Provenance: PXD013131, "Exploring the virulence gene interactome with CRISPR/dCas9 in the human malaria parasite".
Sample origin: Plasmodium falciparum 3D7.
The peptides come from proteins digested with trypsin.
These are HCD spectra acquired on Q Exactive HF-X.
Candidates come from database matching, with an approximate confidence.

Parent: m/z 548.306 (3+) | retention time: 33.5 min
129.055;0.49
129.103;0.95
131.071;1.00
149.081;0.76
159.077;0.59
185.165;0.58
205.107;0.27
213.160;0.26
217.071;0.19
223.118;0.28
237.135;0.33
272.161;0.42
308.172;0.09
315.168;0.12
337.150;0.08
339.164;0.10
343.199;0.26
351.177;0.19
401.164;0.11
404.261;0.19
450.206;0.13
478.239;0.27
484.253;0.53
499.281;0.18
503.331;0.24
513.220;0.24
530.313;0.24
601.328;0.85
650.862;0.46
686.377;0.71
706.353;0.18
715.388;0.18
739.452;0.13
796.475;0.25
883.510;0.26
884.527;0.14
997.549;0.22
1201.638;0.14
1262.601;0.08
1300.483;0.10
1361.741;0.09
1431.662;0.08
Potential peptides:
1. TGIAVGFNSGHVVTKR	near certain, 99%
PTMs: none
Elemental formula: C72H119N23O21
Explained intensity: 38%
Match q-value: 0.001
Specificity: one end was not made by the enzyme
Marked peaks: b2 = 159.077 | b3 = 272.161 | b4 = 343.199 | y3 = 404.261 | b6 = 499.281 | y4 = 503.331 | y11²⁺ = 601.328 | y12²⁺ = 650.862 | y13²⁺ = 686.377 | y6 = 739.452 | y7 = 796.475 | y8 = 883.510 | y9 = 997.549 | y11 = 1201.638